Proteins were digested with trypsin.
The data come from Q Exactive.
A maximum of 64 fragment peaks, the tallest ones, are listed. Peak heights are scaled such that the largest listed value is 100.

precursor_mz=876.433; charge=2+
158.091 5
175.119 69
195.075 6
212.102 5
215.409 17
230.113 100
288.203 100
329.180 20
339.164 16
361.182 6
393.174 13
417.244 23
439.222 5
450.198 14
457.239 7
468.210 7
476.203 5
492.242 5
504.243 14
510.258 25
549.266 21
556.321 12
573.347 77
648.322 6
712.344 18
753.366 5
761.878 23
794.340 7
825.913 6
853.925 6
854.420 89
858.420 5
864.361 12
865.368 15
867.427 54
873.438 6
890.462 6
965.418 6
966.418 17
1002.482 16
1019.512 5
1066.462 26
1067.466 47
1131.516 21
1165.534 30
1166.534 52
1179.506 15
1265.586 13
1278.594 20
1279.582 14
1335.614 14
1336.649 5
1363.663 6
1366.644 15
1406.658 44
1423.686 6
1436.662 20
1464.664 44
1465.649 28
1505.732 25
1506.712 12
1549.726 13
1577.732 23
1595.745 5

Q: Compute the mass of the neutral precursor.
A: Applying (m/z − 1.00728) × 2 yields 1750.851 Da.

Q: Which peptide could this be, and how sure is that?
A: TQVGAFEETTDRELR
How sure: almost certain, 99%

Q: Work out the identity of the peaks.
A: y1-NH3 at 158.091, y1 at 175.119, b2-H2O at 212.102, b2 at 230.113, y2 at 288.203, b3 at 329.180, y3 at 417.244, b5-H2O at 439.222, b5 at 457.239, y8++ at 510.258, y4-NH3 at 556.321, y4 at 573.347, y10++ at 648.322, y12++ at 712.344, y13-NH3++ at 753.366, y13++ at 761.878, y14++ at 825.913, precursor-H2O++ at 867.427, y7-NH3 at 873.438, y7 at 890.462, y8-NH3 at 1002.482, y8 at 1019.512, y9-NH3 at 1131.516, b11 at 1179.506, y10-NH3 at 1278.594, b12 at 1335.614, y11 at 1366.644, y12-NH3 at 1406.658, y12 at 1423.686, a13 at 1436.662, b13 at 1464.664, y13-NH3 at 1505.732, b14 at 1577.732